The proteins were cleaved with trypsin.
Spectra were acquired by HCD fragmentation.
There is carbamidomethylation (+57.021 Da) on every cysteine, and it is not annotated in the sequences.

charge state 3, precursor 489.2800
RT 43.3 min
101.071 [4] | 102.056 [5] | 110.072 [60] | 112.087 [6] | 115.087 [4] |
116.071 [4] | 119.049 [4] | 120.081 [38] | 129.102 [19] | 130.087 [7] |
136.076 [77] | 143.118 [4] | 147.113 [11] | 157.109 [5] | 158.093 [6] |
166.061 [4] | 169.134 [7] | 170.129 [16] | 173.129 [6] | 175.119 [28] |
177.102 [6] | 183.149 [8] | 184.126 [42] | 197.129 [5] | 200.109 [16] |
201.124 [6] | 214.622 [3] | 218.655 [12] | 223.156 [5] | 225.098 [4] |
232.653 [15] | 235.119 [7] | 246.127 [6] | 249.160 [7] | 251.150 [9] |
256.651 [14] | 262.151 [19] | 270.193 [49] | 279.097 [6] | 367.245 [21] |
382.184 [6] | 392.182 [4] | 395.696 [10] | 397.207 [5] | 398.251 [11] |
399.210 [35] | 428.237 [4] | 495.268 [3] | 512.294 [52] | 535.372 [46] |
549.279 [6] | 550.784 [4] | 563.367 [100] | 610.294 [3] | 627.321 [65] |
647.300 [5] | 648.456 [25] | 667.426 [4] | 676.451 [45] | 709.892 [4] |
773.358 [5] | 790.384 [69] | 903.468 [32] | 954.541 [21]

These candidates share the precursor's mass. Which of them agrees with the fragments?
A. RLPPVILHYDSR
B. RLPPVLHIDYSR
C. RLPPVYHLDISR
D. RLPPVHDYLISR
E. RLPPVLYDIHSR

Candidate E: RLPPVLYDIHSR.

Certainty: confident, 99%
Annotated peaks: Imm-H = 110.072, Imm-R-NH3 = 112.087, Imm-Y = 136.076, y1-H2O = 157.109, y1-NH3 = 158.093, internal PV-CO = 169.134, y1 = 175.119, b3^2+ = 184.126, internal PV = 197.129, y3^2+ = 200.109, internal IH-CO = 223.156, internal HS = 225.098, b4^2+ = 232.653, internal IH = 251.150, y4^2+ = 256.651, y2 = 262.151, b2 = 270.193, internal YD = 279.097, b3 = 367.245, y3-NH3 = 382.184, internal LYD = 392.182, y6^2+ = 395.696, y3 = 399.210, y4-NH3 = 495.268, y4 = 512.294, a5 = 535.372, b5 = 563.367, y5-NH3 = 610.294, y5 = 627.321, a6 = 648.456, b6 = 676.451, y6-NH3 = 773.358, y6 = 790.384, y7 = 903.468, b8 = 954.541